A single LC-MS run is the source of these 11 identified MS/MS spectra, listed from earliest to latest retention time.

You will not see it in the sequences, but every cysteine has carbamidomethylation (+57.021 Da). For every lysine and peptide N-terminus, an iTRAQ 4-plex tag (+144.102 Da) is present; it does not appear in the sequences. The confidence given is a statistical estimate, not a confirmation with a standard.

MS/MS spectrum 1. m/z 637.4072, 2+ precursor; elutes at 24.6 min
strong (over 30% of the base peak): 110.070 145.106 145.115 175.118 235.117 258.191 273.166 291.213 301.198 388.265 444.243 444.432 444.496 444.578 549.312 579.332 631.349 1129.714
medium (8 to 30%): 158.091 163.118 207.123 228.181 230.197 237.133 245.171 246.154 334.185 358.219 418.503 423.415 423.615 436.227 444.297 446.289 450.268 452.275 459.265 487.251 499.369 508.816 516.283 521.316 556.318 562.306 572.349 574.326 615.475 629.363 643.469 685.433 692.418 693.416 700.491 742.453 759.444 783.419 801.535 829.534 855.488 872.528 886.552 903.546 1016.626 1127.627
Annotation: 291.213 = y1 +K, 388.265 = y2 +P, 574.326 = y4 +EG, 631.349 = y5 +G, 903.546 = y6 +K, 452.275 = y6++, 1016.626 = y7 +L, 508.816 = y7++, 258.191 = b1 +L, 643.469 = b3 +LK, 700.491 = b4 +G, 829.534 = b5 +E, 886.552 = b6 +G, 556.318 = y4-H2O, 230.197 = a1, 615.475 = a3, 801.535 = a5, 459.265 = internal KGE, 516.283 = internal KGEG, 572.349 = internal LKGE, 145.106 = cleaved tag
Top candidate: LLKGEGPK (prob. 99%)
Intensity explained: 38%
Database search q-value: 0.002
Protein's organism: Homo sapiens
Neutral mass: 1272.800 Da

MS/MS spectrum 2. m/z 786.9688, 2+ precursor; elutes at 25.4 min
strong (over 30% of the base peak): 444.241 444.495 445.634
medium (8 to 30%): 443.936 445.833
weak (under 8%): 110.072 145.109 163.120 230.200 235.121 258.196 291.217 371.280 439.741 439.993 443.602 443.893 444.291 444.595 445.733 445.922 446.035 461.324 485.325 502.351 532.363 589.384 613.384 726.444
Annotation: 291.217 = y1 +K, 461.324 = y3 +GI, 532.363 = y4 +A, 589.384 = y5 +G, 726.444 = y6 +H, 258.196 = b1 +L, 371.280 = b2 +L, 485.325 = b3 +N, 613.384 = b4 +Q, 230.200 = a1, 110.072 = imm. H, 145.109 = cleaved tag
Top candidate: LLNQPHHGAGIK (prob. 90%)
Intensity explained: 12%
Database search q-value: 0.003
Protein's organism: Homo sapiens
Neutral mass: 1571.923 Da

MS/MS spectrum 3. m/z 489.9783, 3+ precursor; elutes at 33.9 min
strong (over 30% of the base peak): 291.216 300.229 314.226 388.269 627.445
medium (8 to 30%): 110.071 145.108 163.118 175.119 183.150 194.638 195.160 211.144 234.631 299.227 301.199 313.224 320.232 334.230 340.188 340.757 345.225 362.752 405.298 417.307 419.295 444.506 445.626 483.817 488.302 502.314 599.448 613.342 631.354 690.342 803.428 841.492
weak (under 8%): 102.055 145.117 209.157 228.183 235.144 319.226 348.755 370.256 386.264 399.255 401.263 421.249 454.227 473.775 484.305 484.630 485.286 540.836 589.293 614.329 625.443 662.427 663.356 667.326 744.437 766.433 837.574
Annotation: 291.216 = y1 +K, 388.269 = y2 +P, 194.638 = y2++, 502.314 = y3 +N, 631.354 = y4 +E, 744.437 = y5 +L, 841.492 = y6 +P, 421.249 = y6++, 417.307 = b1 +K, 209.157 = b1++, 627.445 = b3 +PI, 314.226 = b3++, 362.752 = b4++ +P, 837.574 = b5 +L, 419.295 = b5++, 483.817 = b6++ +E, 540.836 = b7++ +N, 370.256 = y2-H2O, 485.286 = y3-NH3, 613.342 = y4-H2O, 614.329 = y4-NH3, 599.448 = a3, 484.305 = precursor-NH3+++, 183.150 = internal PI-CO, 211.144 = internal PI, 340.188 = internal PLE, 454.227 = internal PLEN, 102.055 = imm. E, 145.108 = cleaved tag
Top candidate: KPIPLENPK (prob. 99%)
Intensity explained: 57%
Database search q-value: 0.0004
Protein's organism: Homo sapiens
Neutral mass: 1466.913 Da

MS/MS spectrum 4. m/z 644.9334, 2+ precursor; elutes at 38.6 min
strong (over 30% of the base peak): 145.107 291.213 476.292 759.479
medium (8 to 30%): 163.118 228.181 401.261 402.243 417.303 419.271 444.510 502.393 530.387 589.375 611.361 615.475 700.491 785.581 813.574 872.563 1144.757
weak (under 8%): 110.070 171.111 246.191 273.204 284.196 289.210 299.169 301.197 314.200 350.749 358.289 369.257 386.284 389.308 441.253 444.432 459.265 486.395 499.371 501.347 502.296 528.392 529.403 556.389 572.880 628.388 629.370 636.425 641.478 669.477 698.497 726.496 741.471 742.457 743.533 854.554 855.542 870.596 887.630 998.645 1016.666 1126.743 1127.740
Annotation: 291.213 = y1 +K, 419.271 = y2 +Q, 476.292 = y3 +G, 589.375 = y4 +L, 759.479 = y6 +LG, 872.563 = y7 +L, 417.303 = b1 +K, 530.387 = b2 +L, 700.491 = b4 +LG, 350.749 = b4++, 813.574 = b5 +L, 870.596 = b6 +G, 998.645 = b7 +Q, 273.204 = y1-H2O, 401.261 = y2-H2O, 402.243 = y2-NH3, 459.265 = y3-NH3, 629.370 = y5-NH3, 742.457 = y6-NH3, 855.542 = y7-NH3, 389.308 = a1, 502.393 = a2, 615.475 = a3, 785.581 = a5, 636.425 = precursor-NH3++, 171.111 = internal LG, 284.196 = internal LLG, 299.169 = internal LGQ, 145.107 = cleaved tag
Top candidate: KLLGLGQK (prob. 99%)
Intensity explained: 71%
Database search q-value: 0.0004
Protein's organism: Homo sapiens
Neutral mass: 1287.852 Da

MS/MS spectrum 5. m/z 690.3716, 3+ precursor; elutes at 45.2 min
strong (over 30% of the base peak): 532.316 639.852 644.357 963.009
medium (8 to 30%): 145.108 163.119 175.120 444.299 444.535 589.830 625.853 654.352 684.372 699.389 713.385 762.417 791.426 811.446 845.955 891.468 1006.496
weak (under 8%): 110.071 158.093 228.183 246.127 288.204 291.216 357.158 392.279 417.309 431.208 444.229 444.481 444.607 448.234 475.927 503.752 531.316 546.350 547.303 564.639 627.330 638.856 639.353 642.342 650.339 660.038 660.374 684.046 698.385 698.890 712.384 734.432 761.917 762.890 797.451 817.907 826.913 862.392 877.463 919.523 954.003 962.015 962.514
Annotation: 175.120 = y1 +R, 288.204 = y2 +I, 448.234 = y3 +C, 547.303 = y4 +V, 644.357 = y5 +P, 791.426 = y6 +F, 532.316 = y7++ +K, 589.830 = y8++ +D, 654.352 = y9++ +E, 826.913 = y12++ +ESE, 417.309 = b1 +K, 546.350 = b2 +E, 891.468 = b5 +SEE, 1006.496 = b6 +D, 503.752 = b6++, 639.852 = b7++ +K, 713.385 = b8++ +F, 761.917 = b9++ +P, 811.446 = b10++ +V, 158.093 = y1-NH3, 431.208 = y3-NH3, 627.330 = y5-NH3, 817.907 = y12-H2O++, 684.372 = precursor-H2O+++, 357.158 = internal PVC, 145.108 = cleaved tag
Top candidate: KESEEDKFPVCIR (prob. 99%)
Intensity explained: 62%
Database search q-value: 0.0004
Protein's organism: Homo sapiens
Neutral mass: 2068.093 Da

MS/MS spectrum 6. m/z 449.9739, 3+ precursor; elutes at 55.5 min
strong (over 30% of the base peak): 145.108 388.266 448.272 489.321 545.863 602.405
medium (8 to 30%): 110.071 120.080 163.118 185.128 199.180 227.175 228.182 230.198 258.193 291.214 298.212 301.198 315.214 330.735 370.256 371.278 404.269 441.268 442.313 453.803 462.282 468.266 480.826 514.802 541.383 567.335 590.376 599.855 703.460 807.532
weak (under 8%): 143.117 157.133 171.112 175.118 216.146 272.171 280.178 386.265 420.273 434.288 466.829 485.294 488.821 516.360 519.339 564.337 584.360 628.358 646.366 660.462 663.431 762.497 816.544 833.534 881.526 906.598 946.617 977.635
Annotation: 291.214 = y1 +K, 388.266 = y2 +P, 660.462 = y3 +K, 330.735 = y3++, 807.532 = y4 +F, 404.269 = y4++, 906.598 = y5 +V, 453.803 = y5++, 977.635 = y6 +A, 489.321 = y6++, 545.863 = y7++ +I, 258.193 = b1 +I, 371.278 = b2 +I, 442.313 = b3 +A, 541.383 = b4 +V, 480.826 = b6++ +FK, 370.256 = y2-H2O, 230.198 = a1, 143.117 = internal AV-CO, 157.133 = internal IA-CO, 171.112 = internal AV, 185.128 = internal IA, 420.273 = internal FK, 519.339 = internal VFK, 590.376 = internal AVFK, 120.080 = imm. F, 145.108 = cleaved tag
Top candidate: IIAVFKPK (prob. 99%)
Intensity explained: 59%
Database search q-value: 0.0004
Protein's organism: Homo sapiens
Neutral mass: 1346.900 Da

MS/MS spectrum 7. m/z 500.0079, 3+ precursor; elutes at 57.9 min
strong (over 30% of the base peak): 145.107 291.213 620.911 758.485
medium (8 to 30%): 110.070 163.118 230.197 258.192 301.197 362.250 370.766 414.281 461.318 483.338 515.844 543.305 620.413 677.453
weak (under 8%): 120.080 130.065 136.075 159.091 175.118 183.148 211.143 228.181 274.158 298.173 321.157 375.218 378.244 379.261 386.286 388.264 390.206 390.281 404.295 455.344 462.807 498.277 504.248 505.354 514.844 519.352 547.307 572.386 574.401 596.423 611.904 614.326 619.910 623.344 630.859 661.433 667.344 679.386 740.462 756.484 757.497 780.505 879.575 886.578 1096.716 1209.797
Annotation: 291.213 = y1 +K, 362.250 = y2 +A, 461.318 = y3 +V, 574.401 = y4 +L, 661.433 = y5 +S, 758.485 = y6 +P, 515.844 = y7++ +K, 572.386 = y8++ +L, 620.911 = y9++ +P, 414.281 = y9+++, 258.192 = b1 +L, 370.766 = b4++ +PLK, 462.807 = b6++ +PS, 519.352 = b7++ +L, 611.904 = y9-H2O++, 230.197 = a1, 183.148 = internal PL-CO, 211.143 = internal PL, 298.173 = internal PSL, 386.286 = internal LK, 483.338 = internal PLK, 780.505 = internal PLKPSL, 145.107 = cleaved tag
Top candidate: LPLKPSLVAK (prob. 99%)
Intensity explained: 66%
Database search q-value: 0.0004
Protein's organism: Homo sapiens
Neutral mass: 1497.002 Da

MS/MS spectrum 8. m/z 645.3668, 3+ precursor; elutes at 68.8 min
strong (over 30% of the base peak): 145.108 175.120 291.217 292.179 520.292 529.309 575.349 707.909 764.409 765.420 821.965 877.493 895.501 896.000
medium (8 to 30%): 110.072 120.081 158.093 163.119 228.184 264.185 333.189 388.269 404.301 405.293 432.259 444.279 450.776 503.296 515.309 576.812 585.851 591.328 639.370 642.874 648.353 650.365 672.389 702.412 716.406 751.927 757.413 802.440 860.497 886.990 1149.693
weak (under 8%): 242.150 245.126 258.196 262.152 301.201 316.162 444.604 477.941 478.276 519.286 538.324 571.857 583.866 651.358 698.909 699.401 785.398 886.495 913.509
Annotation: 175.120 = y1 +R, 262.152 = y2 +S, 333.189 = y3 +A, 432.259 = y4 +V, 503.296 = y5 +A, 650.365 = y6 +F, 764.409 = y7 +N, 877.493 = y8 +L, 1149.693 = y9 +K, 575.349 = y9++, 672.389 = y11++ +GH, 707.909 = y12++ +A, 765.420 = y13++ +D, 821.965 = y14++ +L, 292.179 = b1 +F, 520.292 = b3 +LD, 591.328 = b4 +A, 648.353 = b5 +G, 529.309 = b7++ +HK, 585.851 = b8++ +L, 642.874 = b9++ +N, 716.406 = b10++ +F, 751.927 = b11++ +A, 158.093 = y1-NH3, 245.126 = y2-NH3, 316.162 = y3-NH3, 698.909 = y12-H2O++, 699.401 = y12-NH3++, 264.185 = a1, 639.370 = precursor-H2O+++, 242.150 = internal AVA, 538.324 = internal AGHK, 110.072 = imm. H, 120.081 = imm. F, 145.108 = cleaved tag, 651.358 = y6 iso1
Top candidate: FLDAGHKLNFAVASR (prob. 99%)
Intensity explained: 65%
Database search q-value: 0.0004
Protein's organism: Homo sapiens
Neutral mass: 1933.079 Da

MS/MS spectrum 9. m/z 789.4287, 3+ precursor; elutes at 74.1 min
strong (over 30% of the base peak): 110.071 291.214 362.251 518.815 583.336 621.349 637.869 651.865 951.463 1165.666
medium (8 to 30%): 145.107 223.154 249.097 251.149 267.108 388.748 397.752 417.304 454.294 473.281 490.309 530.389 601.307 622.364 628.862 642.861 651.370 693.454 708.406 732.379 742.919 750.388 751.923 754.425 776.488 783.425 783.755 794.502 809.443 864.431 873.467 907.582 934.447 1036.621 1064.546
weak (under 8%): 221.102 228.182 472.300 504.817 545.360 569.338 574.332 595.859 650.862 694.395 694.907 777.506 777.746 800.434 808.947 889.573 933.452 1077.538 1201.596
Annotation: 291.214 = y1 +K, 362.251 = y2 +A, 490.309 = y3 +Q, 621.349 = y4 +M, 750.388 = y5 +E, 864.431 = y6 +N, 951.463 = y7 +S, 1064.546 = y8 +L, 1201.596 = y9 +H, 601.307 = y9++, 417.304 = b1 +K, 530.389 = b2 +L, 693.454 = b3 +Y, 794.502 = b4 +T, 397.752 = b4++, 907.582 = b5 +L, 454.294 = b5++, 1036.621 = b6 +E, 518.815 = b6++, 1165.666 = b7 +E, 583.336 = b7++, 651.865 = b8++ +H, 708.406 = b9++ +L, 751.923 = b10++ +S, 808.947 = b11++ +N, 873.467 = b12++ +E, 472.300 = y3-H2O, 473.281 = y3-NH3, 732.379 = y5-H2O, 933.452 = y7-H2O, 934.447 = y7-NH3, 776.488 = b4-H2O, 388.748 = b4-H2O++, 889.573 = b5-H2O, 574.332 = b7-H2O++, 642.861 = b8-H2O++, 742.919 = b10-H2O++, 800.434 = b11-NH3++, 783.425 = precursor-H2O+++, 783.755 = precursor-NH3+++, 223.154 = internal HL-CO, 249.097 = internal EH-H2O, 251.149 = internal HL, 267.108 = internal EH, 110.071 = imm. H, 145.107 = cleaved tag, 809.443 = b11++ iso1
Top candidate: KLYTLEEHLSNEMQAK (prob. 99%)
Intensity explained: 85%
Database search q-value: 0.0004
Protein's organism: Homo sapiens
Neutral mass: 2365.264 Da

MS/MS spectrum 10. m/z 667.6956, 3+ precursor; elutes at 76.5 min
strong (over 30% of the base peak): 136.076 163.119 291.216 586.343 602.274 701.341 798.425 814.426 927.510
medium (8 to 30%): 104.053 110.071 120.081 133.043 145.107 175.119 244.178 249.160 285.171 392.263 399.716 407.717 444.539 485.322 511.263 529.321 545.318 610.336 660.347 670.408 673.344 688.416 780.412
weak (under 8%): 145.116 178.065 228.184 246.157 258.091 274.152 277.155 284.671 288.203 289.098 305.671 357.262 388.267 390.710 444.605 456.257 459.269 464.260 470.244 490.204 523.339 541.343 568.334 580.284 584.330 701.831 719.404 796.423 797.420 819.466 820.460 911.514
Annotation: 291.216 = y1 +K, 392.263 = y2 +T, 529.321 = y3 +H, 586.343 = y4 +G, 798.425 = y6 +PD, 399.716 = y6++, 911.514 = y7 +I, 456.257 = y7++, 274.152 = b1 +E, 602.274 = b4 +APC, 701.341 = b5 +V, 814.426 = b6 +L, 927.510 = b7 +I, 568.334 = y4-H2O, 284.671 = y4-H2O++, 390.710 = y6-H2O++, 796.423 = b6-H2O, 246.157 = a1, 673.344 = a5, 249.160 = internal IY-CO, 258.091 = internal PC, 277.155 = internal IY, 470.244 = internal PCVL, 110.071 = imm. H, 133.043 = imm. C(cam), 136.076 = imm. Y, 145.107 = cleaved tag
Top candidate: EAPCVLIYIPDGHTK (prob. 99%)
Intensity explained: 66%
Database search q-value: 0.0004
Protein's organism: Homo sapiens
Neutral mass: 2000.065 Da

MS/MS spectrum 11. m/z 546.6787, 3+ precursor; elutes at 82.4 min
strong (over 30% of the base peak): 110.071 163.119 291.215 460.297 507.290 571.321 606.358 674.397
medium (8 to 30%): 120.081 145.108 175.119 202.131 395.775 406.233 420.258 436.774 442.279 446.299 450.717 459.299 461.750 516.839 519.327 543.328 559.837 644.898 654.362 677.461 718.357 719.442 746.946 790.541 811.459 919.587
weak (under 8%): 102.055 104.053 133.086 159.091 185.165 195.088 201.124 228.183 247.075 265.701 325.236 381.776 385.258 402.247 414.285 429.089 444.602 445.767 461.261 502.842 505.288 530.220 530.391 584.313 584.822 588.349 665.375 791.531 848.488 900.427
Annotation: 291.215 = y1 +K, 420.258 = y2 +E, 507.290 = y3 +S, 606.358 = y4 +V, 719.442 = y5 +I, 848.488 = y6 +E, 530.391 = b2 +KL, 265.701 = b2++, 677.461 = b3 +F, 790.541 = b4 +L, 395.775 = b4++, 919.587 = b5 +E, 460.297 = b5++, 516.839 = b6++ +I, 402.247 = y2-H2O, 588.349 = y4-H2O, 102.055 = imm. E, 120.081 = imm. F, 145.108 = cleaved tag, 791.531 = b4 iso1
Top candidate: KLFLEIVSEK (prob. 99%)
Intensity explained: 46%
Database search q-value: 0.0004
Protein's organism: Homo sapiens
Neutral mass: 1637.014 Da

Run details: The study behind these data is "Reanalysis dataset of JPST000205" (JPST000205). The sample analysed here came from Homo sapiens. The protease used was trypsin. The mass spectrometer used for acquisition was LTQ Orbitrap Velos.